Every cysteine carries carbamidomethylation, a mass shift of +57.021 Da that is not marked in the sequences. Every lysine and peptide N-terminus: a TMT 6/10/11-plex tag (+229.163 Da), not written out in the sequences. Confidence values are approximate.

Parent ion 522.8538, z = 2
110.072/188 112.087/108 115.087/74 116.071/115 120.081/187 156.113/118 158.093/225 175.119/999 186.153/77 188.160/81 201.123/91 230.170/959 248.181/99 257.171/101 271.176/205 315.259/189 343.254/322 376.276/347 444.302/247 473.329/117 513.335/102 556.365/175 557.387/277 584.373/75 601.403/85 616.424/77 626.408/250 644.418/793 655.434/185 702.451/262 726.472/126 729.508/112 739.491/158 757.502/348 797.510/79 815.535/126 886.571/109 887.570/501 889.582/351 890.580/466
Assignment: LTLSLLR (50%); LTISLLR (50%)
These differ only by I and L, which have the same mass.
Measured neutral mass: 1043.693 Da
Annotation for the leading candidate:
ion	m/z
immonium R-NH3	112.087
y1-NH3	158.093
y1	175.119
int(LS)	201.123
tag ion	230.170
y2-NH3	271.176
a1	315.259
b1	343.254
b2	444.302
b3	557.387
y5-NH3	584.373
y5	601.403
a4	616.424
b4-H2O	626.408
b4	644.418
y6	702.451
a5	729.508
b5-H2O	739.491
b5	757.502

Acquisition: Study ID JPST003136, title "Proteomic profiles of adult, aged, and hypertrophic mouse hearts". Taxonomy: Mus musculus. Sample conditions: strain: C57BL/6J; material: heart left ventricle. Digestion protease: trypsin. Instrument = Q Exactive; fragmentation = HCD.